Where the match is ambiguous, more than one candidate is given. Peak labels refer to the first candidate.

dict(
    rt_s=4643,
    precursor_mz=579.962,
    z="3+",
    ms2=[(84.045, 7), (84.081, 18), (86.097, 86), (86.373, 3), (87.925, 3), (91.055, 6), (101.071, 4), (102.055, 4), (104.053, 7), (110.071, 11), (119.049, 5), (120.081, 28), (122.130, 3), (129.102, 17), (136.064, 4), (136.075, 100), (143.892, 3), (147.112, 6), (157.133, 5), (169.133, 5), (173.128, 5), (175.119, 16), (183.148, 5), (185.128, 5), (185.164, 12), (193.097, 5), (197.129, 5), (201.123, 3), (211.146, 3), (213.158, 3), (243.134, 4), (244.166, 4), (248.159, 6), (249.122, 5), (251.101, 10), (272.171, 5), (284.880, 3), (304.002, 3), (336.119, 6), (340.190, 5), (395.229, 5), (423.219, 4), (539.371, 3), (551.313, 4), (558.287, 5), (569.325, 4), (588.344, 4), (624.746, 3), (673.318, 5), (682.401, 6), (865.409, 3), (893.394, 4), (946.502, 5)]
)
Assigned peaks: {"84.045": "imm E-H2O", "84.081": "imm K-NH3", "86.097": "imm L/I", "102.055": "imm E", "120.081": "imm F", "129.102": "y1-H2O", "136.075": "imm Y", "147.112": "y1", "243.134": "LE internal", "248.159": "y2", "249.122": "FT internal", "336.119": "GYD internal", "395.229": "y3", "551.313": "b5-H2O", "558.287": "y4", "569.325": "b5", "673.318": "y5", "682.401": "b6", "893.394": "y7"}
Proposed peptide: KPLETLYGYDYFTK - 99%
Modifications: none | Backbone bonds with an ion: 8 of 13 | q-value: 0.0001 | Source protein: AB hydrolase-1 domain-containing protein (BPHL, A0ABI7ZMW6) | Organism: Felis catus | Precursor neutral mass: 1736.864 Da

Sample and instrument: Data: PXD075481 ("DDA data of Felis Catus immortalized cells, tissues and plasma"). Sample: Felis catus. Conditions of this sample: material: brain tissue; health: healthy. Proteolysis: trypsin. Spectra from Q Exactive HF, fragmentation method HCD.